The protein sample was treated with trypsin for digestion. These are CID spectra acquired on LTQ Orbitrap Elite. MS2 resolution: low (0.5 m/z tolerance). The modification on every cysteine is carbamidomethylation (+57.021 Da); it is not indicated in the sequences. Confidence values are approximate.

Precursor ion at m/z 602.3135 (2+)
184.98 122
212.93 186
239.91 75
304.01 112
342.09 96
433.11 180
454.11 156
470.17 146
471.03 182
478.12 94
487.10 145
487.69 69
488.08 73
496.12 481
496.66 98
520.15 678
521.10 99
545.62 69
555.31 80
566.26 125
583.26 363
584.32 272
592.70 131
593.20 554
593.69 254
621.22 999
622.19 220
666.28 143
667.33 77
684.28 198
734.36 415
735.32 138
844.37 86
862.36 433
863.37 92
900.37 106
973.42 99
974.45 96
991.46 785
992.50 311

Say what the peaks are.
304.01 (y2), 433.11 (y3), 520.15 (y4), 621.22 (y5), 734.36 (y6), 862.36 (y7), 991.46 (y8), 496.12 (y8++), 545.62 (y9++), 342.09 (b3), 470.17 (b4), 583.26 (b5), 684.28 (b6), 900.37 (b8), 844.37 (y7-H2O), 973.42 (y8-H2O), 566.26 (b5-NH3), 666.28 (b6-H2O), 184.98 (a2), 555.31 (a5), 593.20 (precursor-H2O++), 521.10 (y4 13C), 622.19 (y5 13C), 735.32 (y6 13C), 863.37 (y7 13C), 992.50 (y8 13C)

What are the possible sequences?
1. LVEQLTSEER, probability 0.99